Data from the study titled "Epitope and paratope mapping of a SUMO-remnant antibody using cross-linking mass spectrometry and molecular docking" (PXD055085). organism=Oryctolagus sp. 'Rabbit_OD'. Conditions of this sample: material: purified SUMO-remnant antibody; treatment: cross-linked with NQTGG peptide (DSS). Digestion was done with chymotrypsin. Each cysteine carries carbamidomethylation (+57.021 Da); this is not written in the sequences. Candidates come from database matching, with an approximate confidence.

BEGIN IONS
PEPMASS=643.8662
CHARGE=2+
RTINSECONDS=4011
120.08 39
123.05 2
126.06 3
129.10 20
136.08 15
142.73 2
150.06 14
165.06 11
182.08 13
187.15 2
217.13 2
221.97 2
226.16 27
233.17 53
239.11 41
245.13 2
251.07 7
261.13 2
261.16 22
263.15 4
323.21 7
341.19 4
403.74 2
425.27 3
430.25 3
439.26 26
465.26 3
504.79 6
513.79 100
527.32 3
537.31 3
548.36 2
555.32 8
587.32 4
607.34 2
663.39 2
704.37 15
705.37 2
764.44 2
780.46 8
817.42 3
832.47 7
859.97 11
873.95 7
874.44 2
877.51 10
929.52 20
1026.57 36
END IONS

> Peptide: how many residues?
A total of 11 residues.

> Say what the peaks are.
mz,ion
150.06,y1
263.15,y2
704.37,y6
832.47,y7
929.52,y8
465.26,y8++
1026.57,y9
513.79,y9++
587.32,y10++
261.16,b2
504.79,y9-H2O++
663.39,b6-NH3
233.17,a2
217.13,internal FP-CO
226.16,internal PK
245.13,internal FP
323.21,internal PPK
341.19,internal PKD
548.36,internal PPKPK
555.32,internal PKDTL
120.08,immonium F

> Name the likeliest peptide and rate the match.
IFPPKPKDTLM (confidence 99%)

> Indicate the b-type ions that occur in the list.
b2.